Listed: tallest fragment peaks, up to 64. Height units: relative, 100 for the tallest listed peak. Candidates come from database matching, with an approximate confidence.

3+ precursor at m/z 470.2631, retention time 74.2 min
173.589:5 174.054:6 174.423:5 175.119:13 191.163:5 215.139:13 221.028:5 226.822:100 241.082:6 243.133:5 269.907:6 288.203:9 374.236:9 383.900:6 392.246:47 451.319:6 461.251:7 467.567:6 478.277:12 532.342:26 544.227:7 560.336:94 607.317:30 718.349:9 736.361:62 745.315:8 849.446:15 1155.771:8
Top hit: [TMTpro]-SPAIEEW[Trp->Kynurenin]LR, 0.90
Modifications: a TMTpro tag on the N-terminus and oxidation to kynurenine on W7 | Chemical formula: C57[13C]7H102N14[15N]2O19 | Explained intensity: 65% | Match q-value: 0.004 | Residues whose order the peaks leave open: P2-A3
Ion assignments:
175.119: y1
215.139: int. IE-CO
243.133: int. IE
288.203: y2
392.246: b1
461.251: y3-NH3
478.277: y3
532.342: a3
560.336: b3
607.317: y4
718.349: y5-H2O
736.361: y5
849.446: y6

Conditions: Proteins were subjected to digestion with trypsin. MS/MS acquired on Orbitrap Fusion Lumos.